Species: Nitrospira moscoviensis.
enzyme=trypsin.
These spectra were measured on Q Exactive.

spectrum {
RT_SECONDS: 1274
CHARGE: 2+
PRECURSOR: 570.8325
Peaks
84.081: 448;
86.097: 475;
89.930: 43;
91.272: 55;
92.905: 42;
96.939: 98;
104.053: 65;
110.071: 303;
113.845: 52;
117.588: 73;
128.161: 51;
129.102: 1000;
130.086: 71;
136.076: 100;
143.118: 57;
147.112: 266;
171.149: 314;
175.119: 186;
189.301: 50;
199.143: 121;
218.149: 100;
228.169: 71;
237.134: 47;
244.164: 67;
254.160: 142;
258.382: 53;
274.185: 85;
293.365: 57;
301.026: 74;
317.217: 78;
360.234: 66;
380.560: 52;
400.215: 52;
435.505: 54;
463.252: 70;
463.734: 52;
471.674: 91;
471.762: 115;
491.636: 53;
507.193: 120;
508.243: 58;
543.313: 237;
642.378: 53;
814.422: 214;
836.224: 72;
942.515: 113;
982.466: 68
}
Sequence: VVKGDVPEGLK (prob. 0.99)
Share of listed intensity explained: 59% | Bonds covered: 6 of 10 | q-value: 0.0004 | Organism: Nitrospira moscoviensis | Observed mass: 1139.650 Da
What each peak is:
mz,ion
147.112,y1
317.217,y3
543.313,y5
642.378,y6
814.422,y8
942.515,y9
471.762,y9++
199.143,b2
129.102,y1-H2O
130.086,y1-NH3
463.252,y9-NH3++
171.149,a2
400.215,int(VKGD)
84.081,imm K-NH3
86.097,imm L/I